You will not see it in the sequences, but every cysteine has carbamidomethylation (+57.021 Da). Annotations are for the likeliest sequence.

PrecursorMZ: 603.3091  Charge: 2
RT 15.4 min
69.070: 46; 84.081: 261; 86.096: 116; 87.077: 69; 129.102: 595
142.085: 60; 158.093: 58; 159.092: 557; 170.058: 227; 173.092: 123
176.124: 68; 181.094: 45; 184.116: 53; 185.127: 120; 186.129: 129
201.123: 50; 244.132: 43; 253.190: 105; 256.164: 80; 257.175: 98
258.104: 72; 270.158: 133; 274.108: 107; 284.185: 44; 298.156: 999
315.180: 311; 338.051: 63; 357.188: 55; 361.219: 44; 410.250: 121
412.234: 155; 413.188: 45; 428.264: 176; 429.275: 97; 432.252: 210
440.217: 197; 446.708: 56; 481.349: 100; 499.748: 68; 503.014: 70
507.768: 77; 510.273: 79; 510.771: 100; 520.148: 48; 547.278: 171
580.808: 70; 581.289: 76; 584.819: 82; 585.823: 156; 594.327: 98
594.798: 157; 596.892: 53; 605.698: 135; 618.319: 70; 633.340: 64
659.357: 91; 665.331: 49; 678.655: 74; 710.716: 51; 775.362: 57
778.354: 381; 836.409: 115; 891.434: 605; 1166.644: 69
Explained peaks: y3 361.219 | y4 432.252 | y5 547.278 | y6 618.319 | y7 778.354 | y8 891.434 | y9^2 510.273 | b2 315.180 | b3 428.264 | y1-NH3 158.093 | b2-NH3 298.156 | b3-H2O 410.250 | precursor-NH3^2 594.798 | imm K-NH3 84.081 | imm L/I 86.096 | imm W 159.092 | y9^2 M+1 510.771
Best hit: WKLCADASVR (confidence 99%)
Modified residues: only the fixed ones
Calculated mass: 1204.6023 Da
Precursor error: +1.1 ppm
Matched intensity: 49%
Backbone bonds with an ion: 7 of 9
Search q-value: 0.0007
Residues the ladder does not order: S8-R10

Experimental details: The proteins had been digested by trypsin. Tandem mass spectra were obtained by CID.